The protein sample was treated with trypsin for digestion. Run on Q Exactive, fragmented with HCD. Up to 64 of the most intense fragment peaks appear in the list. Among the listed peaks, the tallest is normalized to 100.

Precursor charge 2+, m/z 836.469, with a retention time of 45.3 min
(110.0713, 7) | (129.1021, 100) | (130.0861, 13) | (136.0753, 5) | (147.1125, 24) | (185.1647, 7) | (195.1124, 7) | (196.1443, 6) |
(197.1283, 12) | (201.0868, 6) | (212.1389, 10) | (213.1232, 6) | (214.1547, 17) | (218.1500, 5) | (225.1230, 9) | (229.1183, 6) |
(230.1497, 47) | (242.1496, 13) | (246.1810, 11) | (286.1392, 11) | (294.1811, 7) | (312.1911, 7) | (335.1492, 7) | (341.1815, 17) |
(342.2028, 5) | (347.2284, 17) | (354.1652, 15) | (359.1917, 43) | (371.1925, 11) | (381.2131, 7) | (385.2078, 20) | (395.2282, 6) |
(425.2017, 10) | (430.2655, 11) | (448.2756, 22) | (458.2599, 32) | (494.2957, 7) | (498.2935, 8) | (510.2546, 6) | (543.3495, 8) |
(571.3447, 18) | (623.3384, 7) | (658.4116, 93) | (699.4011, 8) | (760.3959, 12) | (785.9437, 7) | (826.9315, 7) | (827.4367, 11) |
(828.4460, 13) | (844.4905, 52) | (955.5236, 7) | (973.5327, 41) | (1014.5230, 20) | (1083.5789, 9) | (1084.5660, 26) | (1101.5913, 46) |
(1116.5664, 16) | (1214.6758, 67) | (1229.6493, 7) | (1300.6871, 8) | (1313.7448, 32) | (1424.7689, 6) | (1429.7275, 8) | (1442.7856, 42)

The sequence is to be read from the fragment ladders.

Precursor neutral mass is 1670.923 Da (m/z 836.469, charge state 2+).

The y ions, taken from the C-terminus, build up from water plus a proton (19.018):
y1 147.1125: +128.0947 = K
y2 246.1810: +99.0685 = V
y3 347.2284: +101.0474 = T
y4 448.2756: +101.0472 = T
y6 658.4116: +210.1360 = possibly L/I + P (order not shown)
y7 844.4905: +186.0789 = W
y8 973.5327: +129.0422 = E
y9 1101.5913: +128.0586 = Q
y10 1214.6758: +113.0845 = L/I
y11 1313.7448: +99.0690 = V
y12 1442.7856: +129.0408 = E
MH+ minus the last y ion: 229.15 = possibly K + T (order not shown)

With a proton (1.007) as the starting point, the b ladder from the N-terminus reads:
b2 230.1497: +229.1424 = possibly K + T (order not shown)
b3 359.1917: +129.0420 = E
b4 458.2599: +99.0682 = V
b5 571.3447: +113.0848 = L/I
b6 699.4011: +128.0564 = Q
b7 828.4460: +129.0449 = E
b8 1014.5230: +186.0770 = W

These steps get as far as [229.1424]EVLQEW[210.1360]TTVK, leaving the gaps open. Mass does not tell L from I, so L stands for either.

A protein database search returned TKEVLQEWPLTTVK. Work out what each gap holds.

229.1424: TK, 229.143 by calculation
210.1360: PL, 210.137 by calculation
Total: 1670.924 Da calculated, 1670.923 Da from the precursor.

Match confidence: 0.99
Ions assigned:
- y1-H2O, 129.1021
- y6, 658.4116
- y10, 1214.6758
- y7, 844.4905
- b2, 230.1497
- y9, 1101.5913
- b3, 359.1917
- y12, 1442.7856
- y8, 973.5327
- b4, 458.2599
- y11, 1313.7448
- y9-NH3, 1084.5660
- y1, 147.1125
- y4, 448.2756
- b8, 1014.5230
- b5, 571.3447
- y3, 347.2284
- b3-H2O, 341.1815
- internal-LQ-CO, 214.1547
- b7, 828.4460
- internal-LQ, 242.1496
- y1-NH3, 130.0861
- y4-H2O, 430.2655
- internal-LQE, 371.1925
- y2, 246.1810
- b2-H2O, 212.1389
- y9-H2O, 1083.5789
- y5-H2O, 543.3495
- b6, 699.4011
- internal-PLT-H2O, 294.1811
- internal-PLT, 312.1911
- y8-H2O, 955.5236
- y13^2+, 785.9437
- internal-EV, 229.1183
- b2-NH3, 213.1232
- y12-H2O, 1424.7689
- internal-EVL, 342.2028